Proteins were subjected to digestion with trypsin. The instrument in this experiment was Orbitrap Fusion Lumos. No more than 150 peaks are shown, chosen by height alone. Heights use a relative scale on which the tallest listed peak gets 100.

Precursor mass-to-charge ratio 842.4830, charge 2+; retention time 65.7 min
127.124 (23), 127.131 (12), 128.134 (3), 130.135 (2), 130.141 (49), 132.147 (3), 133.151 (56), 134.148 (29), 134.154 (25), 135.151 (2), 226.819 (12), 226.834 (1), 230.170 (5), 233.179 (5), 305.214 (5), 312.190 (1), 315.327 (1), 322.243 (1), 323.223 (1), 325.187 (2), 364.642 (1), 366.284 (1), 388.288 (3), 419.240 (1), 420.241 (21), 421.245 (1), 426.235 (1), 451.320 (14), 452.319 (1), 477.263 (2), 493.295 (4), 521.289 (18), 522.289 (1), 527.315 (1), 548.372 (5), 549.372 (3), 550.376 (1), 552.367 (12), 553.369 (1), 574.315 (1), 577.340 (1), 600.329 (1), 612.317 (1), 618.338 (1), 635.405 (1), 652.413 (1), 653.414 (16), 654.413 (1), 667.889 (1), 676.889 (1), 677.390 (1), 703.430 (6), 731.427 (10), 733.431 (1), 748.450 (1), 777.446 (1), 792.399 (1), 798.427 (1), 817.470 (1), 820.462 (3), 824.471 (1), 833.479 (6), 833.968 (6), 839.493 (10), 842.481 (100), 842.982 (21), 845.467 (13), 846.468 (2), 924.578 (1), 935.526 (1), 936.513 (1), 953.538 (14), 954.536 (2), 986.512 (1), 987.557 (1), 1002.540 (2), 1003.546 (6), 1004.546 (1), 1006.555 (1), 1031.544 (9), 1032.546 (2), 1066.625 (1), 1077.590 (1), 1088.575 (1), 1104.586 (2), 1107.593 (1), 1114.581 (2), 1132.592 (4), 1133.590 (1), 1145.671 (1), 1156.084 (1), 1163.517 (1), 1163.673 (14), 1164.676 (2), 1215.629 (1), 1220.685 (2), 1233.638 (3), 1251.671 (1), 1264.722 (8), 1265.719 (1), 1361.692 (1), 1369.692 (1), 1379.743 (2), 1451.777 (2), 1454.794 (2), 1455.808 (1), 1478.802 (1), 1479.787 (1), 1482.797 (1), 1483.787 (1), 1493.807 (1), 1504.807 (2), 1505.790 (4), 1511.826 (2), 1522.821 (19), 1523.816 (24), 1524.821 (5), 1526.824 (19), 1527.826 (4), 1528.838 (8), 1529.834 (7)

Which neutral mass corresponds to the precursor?
Neutral mass: 1682.951 Da; formula: (m/z − 1.00728) × 2.

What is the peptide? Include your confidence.
(tmtpro)-DTPINWTTK(tmtpro) [firm, 99%]

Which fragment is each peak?
451.320 y1, 552.367 y2, 653.414 y3, 839.493 y4, 953.538 y5, 1066.625 y6, 1163.673 y7, 1264.722 y8, 420.241 b1, 521.289 b2, 618.338 b3, 731.427 b4, 845.467 b5, 1031.544 b6, 1132.592 b7, 1233.638 b8, 635.405 y3-H2O, 935.526 y5-H2O, 936.513 y5-NH3, 1145.671 y7-H2O, 600.329 b3-H2O, 1114.581 b7-H2O, 1215.629 b8-H2O, 493.295 a2, 703.430 a4, 817.470 a5, 1003.546 a6, 833.479 prec-H2O²⁺, 833.968 prec-NH3²⁺, 842.481 prec²⁺, 312.190 int(TPI), 325.187 int(PIN), 426.235 int(TPIN), 612.317 int(PINWT), 305.214 tag ion, 127.124 tag reporter, 127.131 tag reporter, 128.134 tag reporter, 130.135 tag reporter, 130.141 tag reporter, 132.147 tag reporter, 133.151 tag reporter, 134.148 tag reporter, 134.154 tag reporter, 135.151 tag reporter, 421.245 b1 isotope, 522.289 b2 isotope, 553.369 y2 isotope, 654.413 y3 isotope, 842.982 prec²⁺ isotope, 846.468 b5 isotope, 954.536 y5 isotope, 1004.546 a6 isotope, 1032.546 b6 isotope, 1133.590 b7 isotope, 1164.676 y7 isotope, 1265.719 y8 isotope

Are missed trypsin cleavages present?
None.

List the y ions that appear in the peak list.
y1, y2, y3, y4, y5, y6, y7 and y8.